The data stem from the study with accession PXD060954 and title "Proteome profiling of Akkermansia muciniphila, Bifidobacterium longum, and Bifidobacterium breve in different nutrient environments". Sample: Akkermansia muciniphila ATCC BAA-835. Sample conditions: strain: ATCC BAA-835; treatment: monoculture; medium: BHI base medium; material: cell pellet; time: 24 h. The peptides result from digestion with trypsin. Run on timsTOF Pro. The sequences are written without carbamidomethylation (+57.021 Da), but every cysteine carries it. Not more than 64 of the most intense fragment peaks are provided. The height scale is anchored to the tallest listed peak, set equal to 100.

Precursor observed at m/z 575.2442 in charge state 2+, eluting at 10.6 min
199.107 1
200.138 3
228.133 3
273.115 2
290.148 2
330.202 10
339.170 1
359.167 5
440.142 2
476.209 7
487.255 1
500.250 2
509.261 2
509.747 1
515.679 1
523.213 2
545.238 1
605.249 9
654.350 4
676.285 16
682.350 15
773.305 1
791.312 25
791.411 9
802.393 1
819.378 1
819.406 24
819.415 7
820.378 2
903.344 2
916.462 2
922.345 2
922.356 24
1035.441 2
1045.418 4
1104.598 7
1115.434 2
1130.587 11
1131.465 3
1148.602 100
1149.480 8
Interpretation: NLMDAEGEDR [99%]
PTMs: none | Monoisotopic mass: 1148.4768 Da | Precursor error: -2.6 ppm | Matched intensity: 31% | Backbone bonds with an ion: 7 of 9 | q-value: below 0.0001 | Source protein: Alpha amylase catalytic region (Amuc_1637, B2UM13) | Organism: Akkermansia muciniphila | Neutral mass: 1148.474 Da | Residues whose order the peaks leave open: G7-E8, D9-R10
Assignments: y7 791.312, y8 922.356, y6 676.285, y5 605.249, p 1149.480, y4 476.209, a2 200.138, b2 228.133, y2 290.148, y9 1035.441, y2-NH3 273.115, y7-H2O 773.305, b5 545.238